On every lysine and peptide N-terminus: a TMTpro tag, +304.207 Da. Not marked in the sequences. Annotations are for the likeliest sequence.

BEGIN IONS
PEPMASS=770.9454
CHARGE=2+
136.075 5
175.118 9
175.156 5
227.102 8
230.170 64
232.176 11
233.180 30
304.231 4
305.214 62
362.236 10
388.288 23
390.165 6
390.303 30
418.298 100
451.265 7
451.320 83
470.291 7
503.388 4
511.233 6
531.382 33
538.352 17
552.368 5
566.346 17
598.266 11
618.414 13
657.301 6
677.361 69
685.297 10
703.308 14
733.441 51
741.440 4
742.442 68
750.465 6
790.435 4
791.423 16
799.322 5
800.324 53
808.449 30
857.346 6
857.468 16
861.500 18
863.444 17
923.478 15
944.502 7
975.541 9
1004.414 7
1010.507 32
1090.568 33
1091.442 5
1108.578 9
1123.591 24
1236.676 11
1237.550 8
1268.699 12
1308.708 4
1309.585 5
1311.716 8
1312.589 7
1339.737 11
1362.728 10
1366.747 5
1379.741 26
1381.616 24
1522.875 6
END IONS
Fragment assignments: tag ion 305.214, a1 390.303, b1 418.298, y1 451.320, a2 503.388, b2 531.382, y2 566.346, b3 618.414, b4 733.441, y4-H2O 790.435, y4-NH3 791.423, y4 808.449, b5 861.500, y5 923.478, b6 975.541, y6 1010.507, b7 1090.568, y7 1123.591
First choice: LLSDQNDK (0.99)
Elemental formula: C54[13C]14H115N13[15N]4O22
Matched intensity: 46%
Cleavages seen: 7 of 7
Protein match: Lamin-B2 (Lmnb2, P21619)
Location: 269-276
Organism: Mus musculus
Observed mass: 1539.876 Da
Residues the ladder does not order: none

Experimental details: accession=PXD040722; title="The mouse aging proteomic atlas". Sample: Mus musculus. Recorded for this sample: strain: C57BL/6J; genotype: wild type; mixed in run: ages 6, 15, 24 and 30 months. The protease used was trypsin. Acquisition instrument: Orbitrap Fusion Lumos.